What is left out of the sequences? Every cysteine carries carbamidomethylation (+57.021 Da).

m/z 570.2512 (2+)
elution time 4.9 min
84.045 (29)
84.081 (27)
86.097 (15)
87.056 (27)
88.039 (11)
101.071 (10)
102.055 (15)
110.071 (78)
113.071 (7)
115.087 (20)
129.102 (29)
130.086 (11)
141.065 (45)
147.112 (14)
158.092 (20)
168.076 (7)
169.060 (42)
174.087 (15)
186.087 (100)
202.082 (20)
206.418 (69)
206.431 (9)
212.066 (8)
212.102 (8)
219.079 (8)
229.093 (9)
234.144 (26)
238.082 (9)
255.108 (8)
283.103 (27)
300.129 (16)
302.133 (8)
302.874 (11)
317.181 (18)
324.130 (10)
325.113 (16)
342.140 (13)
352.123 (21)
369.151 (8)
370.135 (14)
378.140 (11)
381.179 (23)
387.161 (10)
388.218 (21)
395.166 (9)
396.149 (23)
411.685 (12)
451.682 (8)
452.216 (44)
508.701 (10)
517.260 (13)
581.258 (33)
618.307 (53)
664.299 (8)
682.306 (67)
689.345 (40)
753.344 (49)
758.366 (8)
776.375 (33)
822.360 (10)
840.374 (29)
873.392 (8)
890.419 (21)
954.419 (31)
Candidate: ANNSATEAM(+15.99)SK
Conf.: secure
Modified residues: oxidation on M9 | Mass error: -4.0 ppm | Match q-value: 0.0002 | Source protein: Desmoplakin (Dsp, E9Q557) | Position in protein: 1529-1539 | Protein's organism: Mus musculus
Peak assignments: 186.087 [b2] | 682.306 [y6] | 618.307 [y6-CH4SO] | 753.344 [y7] | 452.216 [y4] | 169.060 [b2-NH3] | 689.345 [y7-CH4SO] | 776.375 [y8-CH4SO] | 581.258 [y5] | 954.419 [y9] | 840.374 [y8] | 129.102 [y1-H2O] | 84.045 [immonium E-H2O] | 283.103 [b3-NH3] | 87.056 [immonium N] | 84.081 [immonium K-NH3] | 234.144 [y2] | 381.179 [y3] | 388.218 [y4-CH4SO] | 890.419 [y9-CH4SO] | 158.092 [a2] | 202.082 [int(NS)] | 317.181 [y3-CH4SO] | 300.129 [b3] | 102.055 [immonium E] | 174.087 [int(NS-CO)] | 370.135 [b4-NH3] | 147.112 [y1] | 517.260 [y5-CH4SO] | 411.685 [y8-H2O++] | 130.086 [y1-NH3] | 387.161 [b4] | 822.360 [y8-H2O] | 229.093 [int(NN)] | 664.299 [y6-H2O] | 219.079 [int(AM(+15.99))] | 369.151 [b4-H2O] | 302.133 [int(ATE)] | 168.076 [b2-H2O]

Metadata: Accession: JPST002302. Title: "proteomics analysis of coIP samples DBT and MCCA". Sample from Mus musculus. Experimental condition: genotype: wild type; treatment: anti-MCCA antibody pull-down. Protease for the digest: trypsin. Tandem mass spectra were obtained on Q Exactive by means of HCD fragmentation.